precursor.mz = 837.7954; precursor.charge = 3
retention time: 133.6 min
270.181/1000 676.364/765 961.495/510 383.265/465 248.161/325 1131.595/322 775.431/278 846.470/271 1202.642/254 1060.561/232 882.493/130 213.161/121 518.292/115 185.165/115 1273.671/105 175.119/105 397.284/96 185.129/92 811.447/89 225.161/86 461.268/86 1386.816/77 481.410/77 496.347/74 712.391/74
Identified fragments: 248.161 y2 +TK, 461.268 y4 +NV, 518.292 y5 +G, 676.364 y7 +GT, 775.431 y8 +V, 846.470 y9 +A, 961.495 y10 +D, 1060.561 y11 +V, 1131.595 y12 +A, 1202.642 y13 +A, 1273.671 y14 +A, 270.181 b3 +AVV, 383.265 b4 +I, 496.347 b5 +L, 811.447 b8 +DEA, 882.493 b9 +A, 185.129 int AL, 185.165 int VI-CO, 213.161 int VI
Peptide matches:
1. AVVILDEAAATALAAAVDAVGTGNVTK - almost certain, 99%
Monoisotopic mass: 2510.3592 Da
Matched intensity: 91%
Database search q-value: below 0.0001
Order taken from the database: A1-V3, D6-A8, A10-L13, G21-T22, N24-V25, T26-K27

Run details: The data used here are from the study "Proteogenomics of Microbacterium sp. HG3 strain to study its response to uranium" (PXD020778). This sample is of Microbacterium sp. origin. The sample: strain: HG3. The protein sample was treated with trypsin for digestion. Measurements were performed with Q Exactive HF as the instrument.